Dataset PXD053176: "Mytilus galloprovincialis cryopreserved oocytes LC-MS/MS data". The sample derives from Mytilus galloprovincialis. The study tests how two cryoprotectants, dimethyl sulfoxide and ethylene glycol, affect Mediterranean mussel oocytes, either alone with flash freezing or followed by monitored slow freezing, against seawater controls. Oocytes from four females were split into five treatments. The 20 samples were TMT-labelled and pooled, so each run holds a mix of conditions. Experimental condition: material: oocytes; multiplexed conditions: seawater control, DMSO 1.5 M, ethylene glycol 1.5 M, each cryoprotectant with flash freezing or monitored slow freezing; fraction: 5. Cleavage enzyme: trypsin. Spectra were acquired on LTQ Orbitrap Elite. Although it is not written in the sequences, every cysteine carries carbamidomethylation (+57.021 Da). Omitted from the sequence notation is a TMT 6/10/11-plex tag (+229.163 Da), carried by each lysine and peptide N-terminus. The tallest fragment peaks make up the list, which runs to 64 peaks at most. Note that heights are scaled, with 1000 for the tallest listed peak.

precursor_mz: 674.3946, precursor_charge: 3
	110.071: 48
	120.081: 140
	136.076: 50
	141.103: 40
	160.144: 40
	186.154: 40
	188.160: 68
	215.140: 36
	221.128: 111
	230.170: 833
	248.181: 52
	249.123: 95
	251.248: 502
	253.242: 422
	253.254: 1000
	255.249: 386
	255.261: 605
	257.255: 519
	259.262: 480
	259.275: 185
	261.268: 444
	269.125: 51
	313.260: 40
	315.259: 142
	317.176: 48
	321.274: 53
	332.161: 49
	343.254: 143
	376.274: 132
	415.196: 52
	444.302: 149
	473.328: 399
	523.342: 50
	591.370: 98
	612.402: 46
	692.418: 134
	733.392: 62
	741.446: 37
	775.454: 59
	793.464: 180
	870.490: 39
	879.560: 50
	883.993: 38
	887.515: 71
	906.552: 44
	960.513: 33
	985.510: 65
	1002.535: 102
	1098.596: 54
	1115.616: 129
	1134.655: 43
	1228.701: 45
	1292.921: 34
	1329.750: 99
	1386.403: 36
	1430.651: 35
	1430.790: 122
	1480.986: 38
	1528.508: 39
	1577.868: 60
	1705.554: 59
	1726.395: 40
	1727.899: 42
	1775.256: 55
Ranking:
* ITFTTLIDEERPK	almost certain
Theoretical neutral mass: 2020.1610 Da
Precursor mass error: +0.5 ppm
Explained intensity: 36%
Backbone bonds with an ion: 10 of 12
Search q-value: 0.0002
Measured neutral mass: 2020.162 Da
What each peak is:
230.170 whole tag
473.328 y2
793.464 b5
444.302 b2
343.254 b1
315.259 a1
120.081 immonium F
692.418 b4
376.274 y1
1115.616 y7
1430.790 y10
1002.535 y6
1329.750 y9
591.370 b3
887.515 y5
985.510 y6-NH3
1577.868 y11
775.454 b5-H2O
1098.596 y7-NH3
612.402 y3-NH3
1228.701 y8
906.552 b6
1134.655 b8
870.490 y5-NH3
741.446 y4-NH3